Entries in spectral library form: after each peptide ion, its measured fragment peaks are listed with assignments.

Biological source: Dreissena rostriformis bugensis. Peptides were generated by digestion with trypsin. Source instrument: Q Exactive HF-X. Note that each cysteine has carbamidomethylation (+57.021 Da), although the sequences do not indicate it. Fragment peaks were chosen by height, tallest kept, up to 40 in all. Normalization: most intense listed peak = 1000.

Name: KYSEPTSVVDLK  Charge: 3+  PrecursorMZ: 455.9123
775.352(145),771.423(96),688.328(115) "b_6-18",660.392(463) "y_6",573.360(214) "y_5",
531.275(163),508.239(594) "b_4",491.208(92) "b_4-17",490.227(168) "b_4-18",480.243(114) "a_4",
474.291(539) "y_4",460.238(159),401.201(164) "internal SVVD",379.187(81),375.223(301) "y_3",
365.673(121),362.132(76),330.671(166),314.171(130) "internal VVD",292.165(84) "b_2",
260.196(1000) "y_2",251.102(93) "internal YS",242.186(151) "y_2-18",235.107(117),215.102(86) "internal VD",
207.112(79),199.070(85),187.108(228) "internal SV",175.119(160),171.148(81),
171.113(149),159.113(252) "internal SV-28",153.102(90),147.112(603) "y_1",136.076(409) "imm(Y)",
130.086(226) "y_1-17",129.102(925) "y_1-18",120.081(387),110.071(131),102.055(98) "imm(E)"
Reliability: very high, 99%

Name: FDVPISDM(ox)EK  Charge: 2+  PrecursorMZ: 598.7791
999.524(219),928.489(448),870.450(67),835.386(726) "y_7",771.388(729) "y_7-64",
738.334(197) "y_6",725.474(99),702.393(716),674.337(107) "y_6-64",625.250(506) "y_5",
605.341(111),561.251(200) "y_5-64",541.276(98),464.748(162),423.193(112) "y_3",
418.197(335) "y_7^2+",359.192(79) "y_3-64",351.700(625),345.705(126),268.166(116),
263.103(1000) "b_2",235.108(400) "a_2",227.103(206),217.098(142),211.144(162),
210.026(132),199.108(114),197.129(308),183.150(391),175.119(126),
169.134(191),169.097(214),159.091(94),147.113(160) "y_1",141.102(107),
136.076(119),130.087(109) "y_1-17",129.102(270) "y_1-18",120.081(496) "imm(F)",110.072(157)
Reliability: very high, 99%

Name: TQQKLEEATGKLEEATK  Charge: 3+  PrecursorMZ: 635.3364
976.519(137) "y_9",875.486(183) "y_8",859.372(131),857.444(113) "b_7",840.366(201),
829.443(247) "y_15-17^2+",828.936(111) "b_15^2+",773.914(121) "y_14^2+",729.379(140),727.290(134),
709.871(119) "y_13^2+",690.368(259) "y_6",629.307(113),614.304(115),595.983(114),
577.286(134) "y_5",571.307(189),319.198(128) "y_3",315.203(372),299.171(106),
248.160(145) "y_2",244.166(123),240.134(175),239.149(130),230.114(485) "b_2",
195.076(192),187.145(136),186.124(125),175.119(141),169.097(116),
159.076(108),147.113(400) "y_1",136.075(322),130.086(249) "y_1-17",129.102(1000) "y_1-18",
120.081(115),119.082(326),110.071(128),102.055(158) "imm(E)",101.071(168) "imm(Q)"
Reliability: very high, 99%

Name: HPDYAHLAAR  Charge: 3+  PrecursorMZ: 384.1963
942.419(51),916.465(64) "y_8",828.375(61),801.429(76) "y_7",670.344(48),
642.312(68),638.373(74) "y_6",584.245(78) "b_5",567.334(115) "y_5",566.236(50) "b_5-18",
556.252(42) "a_5",482.283(55),438.270(35),436.231(70),430.277(177) "y_4",
409.223(51),376.149(45) "internal PDY",362.180(33),332.134(37) "b_3-18",317.193(133) "y_3",
287.148(41),284.172(62) "y_5^2+",272.171(45),252.109(46),251.150(86) "internal HL",
246.156(86) "y_2",235.119(59) "b_2",235.083(56),229.130(35) "y_2-17",223.156(40) "internal HL-28",
213.087(120) "internal PD",212.103(32),185.092(46) "internal PD-28",175.119(240) "y_1",166.062(38),
158.092(42) "y_1-17",136.076(156) "imm(Y)",129.102(95),120.081(96),110.071(1000) "imm(H)"
Reliability: very high, 99%